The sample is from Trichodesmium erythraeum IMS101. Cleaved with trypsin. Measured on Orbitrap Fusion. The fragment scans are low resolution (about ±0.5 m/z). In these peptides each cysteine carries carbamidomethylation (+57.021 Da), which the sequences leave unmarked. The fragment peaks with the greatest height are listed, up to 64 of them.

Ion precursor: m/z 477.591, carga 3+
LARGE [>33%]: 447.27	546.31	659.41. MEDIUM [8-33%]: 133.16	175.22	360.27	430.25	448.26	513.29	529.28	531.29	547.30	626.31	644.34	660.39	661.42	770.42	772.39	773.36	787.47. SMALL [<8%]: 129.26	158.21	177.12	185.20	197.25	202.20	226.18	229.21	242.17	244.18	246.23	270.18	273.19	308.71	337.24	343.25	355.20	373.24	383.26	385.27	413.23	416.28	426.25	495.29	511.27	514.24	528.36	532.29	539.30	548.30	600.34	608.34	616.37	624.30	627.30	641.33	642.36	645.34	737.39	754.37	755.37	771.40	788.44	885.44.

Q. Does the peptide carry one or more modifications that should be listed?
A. No reportable modification.

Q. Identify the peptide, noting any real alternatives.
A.
* DKEGTLQIVSNAR	99%

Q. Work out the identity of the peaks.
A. 175.22 (y1), 226.18 (b2-H2O), 244.18 (b2), 246.23 (y2), 343.25 (y3-NH3), 355.20 (b3-H2O), 360.27 (y3), 373.24 (b3), 413.23 (b4-NH3), 430.25 (b4), 447.27 (y4), 448.26 (y4 M+1), 513.29 (b5-H2O), 528.36 (y5-H2O), 529.28 (y5-NH3), 531.29 (b5), 532.29 (b5 M+1), 546.31 (y5), 547.30 (y5 M+1), 626.31 (b6-H2O), 644.34 (b6), 645.34 (b6 M+1), 659.41 (y6), 660.39 (y6 M+1), 754.37 (b7-H2O), 770.42 (y7-NH3), 771.40 (y7-NH3 M+1), 772.39 (b7), 773.36 (b7 M+1), 787.47 (y7), 788.44 (y7 M+1), 885.44 (b8)

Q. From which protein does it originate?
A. Anti-sigma-factor antagonist (STAS) domain protein (Tery_2311, Q112N9), residues 26 to 38.

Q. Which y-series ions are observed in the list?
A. y1, y2, y3, y4, y5, y6 and y7.

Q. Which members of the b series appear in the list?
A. b2, b3, b4, b5, b6, b7 and b8.

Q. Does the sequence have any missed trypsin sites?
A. 1 skipped, after K2.